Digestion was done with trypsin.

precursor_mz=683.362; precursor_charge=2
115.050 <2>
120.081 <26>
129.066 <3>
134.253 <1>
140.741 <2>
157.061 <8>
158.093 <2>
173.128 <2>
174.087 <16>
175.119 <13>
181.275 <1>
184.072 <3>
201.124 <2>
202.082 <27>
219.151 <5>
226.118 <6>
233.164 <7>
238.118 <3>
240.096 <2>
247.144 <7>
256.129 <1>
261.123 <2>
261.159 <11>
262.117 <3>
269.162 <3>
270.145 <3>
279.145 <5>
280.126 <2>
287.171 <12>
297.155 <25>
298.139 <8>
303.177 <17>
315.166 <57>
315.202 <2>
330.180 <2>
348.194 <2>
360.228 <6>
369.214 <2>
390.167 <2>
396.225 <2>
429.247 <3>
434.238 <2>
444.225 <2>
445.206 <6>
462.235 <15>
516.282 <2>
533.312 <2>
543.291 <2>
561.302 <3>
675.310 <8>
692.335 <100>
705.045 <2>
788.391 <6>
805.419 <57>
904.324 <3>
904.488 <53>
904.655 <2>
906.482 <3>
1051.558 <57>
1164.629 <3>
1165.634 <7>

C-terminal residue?
Residue: arginine (R).

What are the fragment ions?
120.08 (imm. F); 158.09 (y1-NH3); 173.13 (internal-SL-CO); 174.09 (a2); 175.12 (y1); 184.07 (b2-H2O); 201.12 (internal-SL); 202.08 (b2); 219.15 (internal-FV-CO); 233.16 (internal-LF-CO); 247.14 (internal-FV); 261.12 (internal-PY); 261.16 (internal-LF); 287.17 (a3); 297.16 (b3-H2O); 298.14 (b3-NH3); 303.18 (y2); 315.17 (b3); 330.18 (internal-SLF-H2O); 348.19 (internal-SLF); 360.23 (internal-LFV); 390.17 (internal-PYE); 434.24 (a4); 444.23 (b4-H2O); 445.21 (b4-NH3); 462.24 (b4); 533.31 (a5); 543.29 (b5-H2O); 561.30 (b5); 675.31 (y5-NH3); 692.34 (y5); 788.39 (y6-NH3); 805.42 (y6); 904.49 (y7); 1051.56 (y8); 1164.63 (y9)

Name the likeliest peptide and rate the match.
NSLFVLPYEQR
Match probability: 99%

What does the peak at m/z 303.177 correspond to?
The peak at m/z 303.177 belongs to y2, i.e. the last 2 residues (QR), charge 1+.

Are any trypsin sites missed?
Missed cleavages: none.

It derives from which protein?
phospholipase D (AM496_02630, A0ABD4B6I4, Helicobacter pylori), residues 25 to 35 (shared; other genes: 16).

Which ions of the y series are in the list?
y1, y2, y5, y6, y7, y8 and y9.